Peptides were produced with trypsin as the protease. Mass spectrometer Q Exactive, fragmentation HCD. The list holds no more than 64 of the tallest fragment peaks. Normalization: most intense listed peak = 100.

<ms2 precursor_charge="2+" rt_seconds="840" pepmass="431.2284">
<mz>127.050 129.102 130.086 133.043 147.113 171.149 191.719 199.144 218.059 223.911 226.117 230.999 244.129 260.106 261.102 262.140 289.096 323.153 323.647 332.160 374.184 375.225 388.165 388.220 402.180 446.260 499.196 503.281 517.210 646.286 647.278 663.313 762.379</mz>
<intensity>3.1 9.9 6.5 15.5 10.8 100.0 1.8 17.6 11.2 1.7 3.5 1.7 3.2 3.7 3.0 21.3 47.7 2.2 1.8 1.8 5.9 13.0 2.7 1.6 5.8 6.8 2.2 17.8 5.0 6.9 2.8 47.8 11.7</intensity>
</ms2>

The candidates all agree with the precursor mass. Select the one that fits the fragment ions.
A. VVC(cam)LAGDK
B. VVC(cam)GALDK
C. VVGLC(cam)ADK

Candidate B, VVC(cam)GALDK. Matching the b and y ions to the spectrum gives 7 for A, 9 for B and 6 for C.

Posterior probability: 99%
Peaks accounted for:
129.102 y1-H2O
130.086 y1-NH3
133.043 C(cam) immonium
147.113 y1
171.149 a2
199.144 b2
218.059 int C(cam)G
244.129 y2-H2O
260.106 int VC(cam)
262.140 y2
289.096 int C(cam)GA
323.153 y6-H2O²⁺
323.647 y6-NH3²⁺
332.160 y6²⁺
375.225 y3
388.165 int VC(cam)GA
402.180 int C(cam)GAL
446.260 y4
503.281 y5
646.286 y6-NH3
663.313 y6
762.379 y7